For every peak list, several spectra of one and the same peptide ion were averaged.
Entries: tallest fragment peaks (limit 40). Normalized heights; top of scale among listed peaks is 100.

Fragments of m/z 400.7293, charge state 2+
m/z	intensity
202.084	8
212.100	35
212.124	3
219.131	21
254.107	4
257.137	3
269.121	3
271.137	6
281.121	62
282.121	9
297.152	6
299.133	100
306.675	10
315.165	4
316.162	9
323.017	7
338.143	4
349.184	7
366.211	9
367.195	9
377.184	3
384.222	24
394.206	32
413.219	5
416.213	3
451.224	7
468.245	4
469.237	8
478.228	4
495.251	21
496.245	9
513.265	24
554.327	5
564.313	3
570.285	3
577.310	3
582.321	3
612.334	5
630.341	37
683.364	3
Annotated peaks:
219.13 → y2
630.34 → y6
469.24 → b5
582.32 → b6
683.36 → b7
612.33 → y6-H2O
451.22 → b5-H2O
564.31 → b6-H2O
554.33 → a6
Rank 1: GIPNSITV (confidence 99%)
Bonds covered: 4 of 7; Stretches of unproven order: G1-I2, P3-S5

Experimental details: Derived from Zea mays. Peptide fragmentation: CID.